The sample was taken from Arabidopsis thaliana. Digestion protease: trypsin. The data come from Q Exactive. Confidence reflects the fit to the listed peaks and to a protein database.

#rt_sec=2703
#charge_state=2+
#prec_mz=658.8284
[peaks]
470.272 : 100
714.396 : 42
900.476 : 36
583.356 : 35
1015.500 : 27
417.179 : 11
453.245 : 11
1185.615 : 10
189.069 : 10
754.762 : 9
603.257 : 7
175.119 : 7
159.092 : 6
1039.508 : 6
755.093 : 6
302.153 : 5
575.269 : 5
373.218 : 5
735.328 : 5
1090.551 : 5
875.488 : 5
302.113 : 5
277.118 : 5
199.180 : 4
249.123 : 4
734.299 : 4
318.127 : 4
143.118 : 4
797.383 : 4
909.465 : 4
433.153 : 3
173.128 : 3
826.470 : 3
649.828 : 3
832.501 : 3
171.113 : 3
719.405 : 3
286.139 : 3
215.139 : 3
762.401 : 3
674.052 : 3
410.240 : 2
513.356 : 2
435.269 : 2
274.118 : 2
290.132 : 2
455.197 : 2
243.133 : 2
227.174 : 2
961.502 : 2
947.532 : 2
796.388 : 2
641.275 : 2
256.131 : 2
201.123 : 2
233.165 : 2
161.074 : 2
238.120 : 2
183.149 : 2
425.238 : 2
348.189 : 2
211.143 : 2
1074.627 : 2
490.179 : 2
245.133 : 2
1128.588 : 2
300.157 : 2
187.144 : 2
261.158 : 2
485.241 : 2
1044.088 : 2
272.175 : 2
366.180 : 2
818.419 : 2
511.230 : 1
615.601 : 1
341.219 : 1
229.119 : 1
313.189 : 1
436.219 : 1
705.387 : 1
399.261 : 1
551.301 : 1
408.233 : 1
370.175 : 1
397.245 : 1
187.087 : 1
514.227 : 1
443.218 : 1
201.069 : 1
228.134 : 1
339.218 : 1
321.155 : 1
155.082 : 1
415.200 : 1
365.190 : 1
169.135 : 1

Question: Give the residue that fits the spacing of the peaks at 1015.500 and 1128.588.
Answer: Measured gap 113.088 versus residue mass 113.084: a match to leucine or isoleucine (L/I).

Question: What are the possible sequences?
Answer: MGLDWMLPPTR - 0.99

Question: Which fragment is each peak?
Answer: 175.119 -> y1; 373.218 -> y3; 470.272 -> y4; 583.356 -> y5; 714.396 -> y6; 900.476 -> y7; 1015.500 -> y8; 1128.588 -> y9; 1185.615 -> y10; 189.069 -> b2; 302.153 -> b3; 417.179 -> b4; 603.257 -> b5; 734.299 -> b6; 453.245 -> y4-NH3; 161.074 -> a2; 649.828 -> precursor-H2O²⁺; 143.118 -> int GL-CO; 171.113 -> int GL; 183.149 -> int LP-CO; 201.123 -> int LD-CO; 211.143 -> int LP; 229.119 -> int LD; 245.133 -> int ML; 274.118 -> int DW-CO; 286.139 -> int GLD; 290.132 -> int WM-CO; 302.113 -> int DW; 318.127 -> int WM; 415.200 -> int LDW; 433.153 -> int DWM; 159.092 -> imm(W)

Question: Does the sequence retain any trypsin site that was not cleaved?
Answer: No missed cleavages.

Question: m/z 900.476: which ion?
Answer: The annotation at m/z 900.476 is y7, which stands for the last 7 residues (WMLPPTR), charge 1+.

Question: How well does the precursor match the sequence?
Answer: Calculation gives m/z 658.8281, hence an error of +0.4 ppm.